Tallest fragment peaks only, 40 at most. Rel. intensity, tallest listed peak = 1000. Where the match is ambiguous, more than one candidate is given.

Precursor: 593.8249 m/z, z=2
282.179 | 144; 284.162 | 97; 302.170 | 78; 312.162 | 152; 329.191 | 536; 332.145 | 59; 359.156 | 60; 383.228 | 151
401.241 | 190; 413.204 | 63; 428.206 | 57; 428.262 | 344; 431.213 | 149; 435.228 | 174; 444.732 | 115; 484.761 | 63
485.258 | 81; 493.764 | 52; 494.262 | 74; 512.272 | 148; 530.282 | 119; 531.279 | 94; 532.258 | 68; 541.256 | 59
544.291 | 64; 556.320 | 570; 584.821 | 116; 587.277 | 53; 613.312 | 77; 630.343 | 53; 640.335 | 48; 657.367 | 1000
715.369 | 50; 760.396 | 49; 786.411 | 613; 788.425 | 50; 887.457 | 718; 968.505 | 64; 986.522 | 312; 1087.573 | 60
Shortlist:
* VTVTETQVPGR 99%
Error: -0.1 ppm
Bonds covered: 8 of 10
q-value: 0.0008
From protein: Late embryogenesis abundant protein D-34-like (LOC101515330, A0A1S2XYX3)
Position in protein: 88-98
Protein's organism: Cicer arietinum
Neutral mass: 1185.635 Da
Order not shown by the fragments: P9-R11
Ions assigned:
329.191,y3
428.262,y4
556.320,y5
657.367,y6
786.411,y7
887.457,y8
986.522,y9
493.764,y9 2+
1087.573,y10
544.291,y10 2+
401.241,b4
530.282,b5
640.335,y6-NH3
435.228,y8-H2O 2+
484.761,y9-H2O 2+
485.258,y9-NH3 2+
282.179,b3-H2O
383.228,b4-H2O
512.272,b5-H2O
584.821,precursor-H2O 2+
284.162,internal TVT-H2O
302.170,internal TVT
332.145,internal TET
359.156,internal ETQ
431.213,internal TVTE

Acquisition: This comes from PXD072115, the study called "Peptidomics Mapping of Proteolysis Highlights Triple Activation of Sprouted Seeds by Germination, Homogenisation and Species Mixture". The study examines how germination, homogenisation of sprouts and co-incubation of homogenates from different species enhance proteolysis of seed proteins. Peptides released from chickpea, lentil, mung bean and broccoli were profiled in soaked seeds, sprouted seeds, and homogenised sprouts incubated alone or mixed with other species. Recorded on timsTOF Pro.